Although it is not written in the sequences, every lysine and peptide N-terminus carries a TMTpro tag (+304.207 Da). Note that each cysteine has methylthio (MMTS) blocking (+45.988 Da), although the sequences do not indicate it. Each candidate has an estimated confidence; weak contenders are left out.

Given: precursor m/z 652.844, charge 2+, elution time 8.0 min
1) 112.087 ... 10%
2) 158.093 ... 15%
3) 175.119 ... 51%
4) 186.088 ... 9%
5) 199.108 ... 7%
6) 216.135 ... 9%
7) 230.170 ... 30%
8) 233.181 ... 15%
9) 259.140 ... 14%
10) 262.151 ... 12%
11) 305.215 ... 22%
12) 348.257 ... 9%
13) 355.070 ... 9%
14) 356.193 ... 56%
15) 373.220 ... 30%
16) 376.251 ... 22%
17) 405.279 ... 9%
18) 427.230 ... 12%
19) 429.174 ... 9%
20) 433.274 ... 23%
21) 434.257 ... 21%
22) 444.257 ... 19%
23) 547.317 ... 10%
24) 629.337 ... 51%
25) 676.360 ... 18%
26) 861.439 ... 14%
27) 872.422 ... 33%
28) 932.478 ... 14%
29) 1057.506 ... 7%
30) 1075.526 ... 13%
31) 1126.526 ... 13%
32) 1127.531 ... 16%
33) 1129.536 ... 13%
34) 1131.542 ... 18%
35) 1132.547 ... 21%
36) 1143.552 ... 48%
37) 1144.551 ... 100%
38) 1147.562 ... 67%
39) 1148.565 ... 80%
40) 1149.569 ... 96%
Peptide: QGGEGQAPTR
Confidence: almost certain
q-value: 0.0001
Taxon: Homo sapiens
Cleavage: one end was not made by the enzyme
Annotated peaks:
| m/z | ion |
|---|---|
| 175.12 | y_1 |
| 373.22 | y_3 |
| 444.26 | y_4 |
| 629.34 | y_6 |
| 872.42 | y_9 |
| 433.27 | b_1 |
| 547.32 | b_3 |
| 676.36 | b_4 |
| 861.44 | b_6 |
| 932.48 | b_7 |
| 158.09 | y_1-NH3 |
| 259.14 | y_2-NH3 |
| 356.19 | y_3-NH3 |
| 427.23 | y_4-NH3 |
| 405.28 | a_1 |
| 112.09 | immonium R-NH3 |
| 305.22 | intact tag |

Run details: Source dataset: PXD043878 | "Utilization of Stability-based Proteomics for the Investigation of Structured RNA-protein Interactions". This sample is of Homo sapiens origin. Enzyme: trypsin. Spectra from Orbitrap Exploris 480, fragmentation method HCD.